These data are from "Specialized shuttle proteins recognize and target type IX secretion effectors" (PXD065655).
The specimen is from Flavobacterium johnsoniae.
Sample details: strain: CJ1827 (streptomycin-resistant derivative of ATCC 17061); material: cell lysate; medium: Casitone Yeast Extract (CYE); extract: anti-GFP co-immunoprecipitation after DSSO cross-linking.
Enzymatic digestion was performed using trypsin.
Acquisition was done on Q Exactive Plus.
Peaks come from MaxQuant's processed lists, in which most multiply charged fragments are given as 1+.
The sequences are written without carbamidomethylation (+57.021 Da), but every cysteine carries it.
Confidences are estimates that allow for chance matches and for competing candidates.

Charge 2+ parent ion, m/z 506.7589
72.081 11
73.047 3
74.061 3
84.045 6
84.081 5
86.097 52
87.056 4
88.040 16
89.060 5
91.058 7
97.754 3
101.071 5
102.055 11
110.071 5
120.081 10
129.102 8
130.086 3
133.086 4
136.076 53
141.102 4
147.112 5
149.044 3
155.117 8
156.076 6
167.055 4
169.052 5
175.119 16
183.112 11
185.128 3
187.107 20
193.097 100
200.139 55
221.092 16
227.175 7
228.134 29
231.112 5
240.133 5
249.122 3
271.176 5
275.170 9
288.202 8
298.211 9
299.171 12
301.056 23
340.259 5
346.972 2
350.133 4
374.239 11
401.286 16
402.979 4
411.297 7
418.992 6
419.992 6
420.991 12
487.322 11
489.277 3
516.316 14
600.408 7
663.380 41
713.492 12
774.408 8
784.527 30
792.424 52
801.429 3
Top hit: GYEFDLIR
Confidence: almost certain, 99%
Modifications: none
Molecular formula: C47H69N11O14
Bonds covered: 6 of 7
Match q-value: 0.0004
From protein: Protein translocase subunit SecA (secA, A0A1M5JL05)
Protein's organism: Flavobacterium johnsoniae
Order taken from the database: G1-Y2
Identified fragments:
- imm(E-H2O), 84.045
- imm(L/I), 86.097
- imm(D), 88.040
- imm(E), 102.055
- imm(F), 120.081
- imm(Y), 136.076
- y1, 175.119
- a2, 193.097
- b2, 221.092
- int(LI), 227.175
- y2-NH3, 271.176
- y2, 288.202
- b3, 350.133
- y3, 401.286
- y4, 516.316
- y5, 663.380
- y6-H2O, 774.408
- y6, 792.424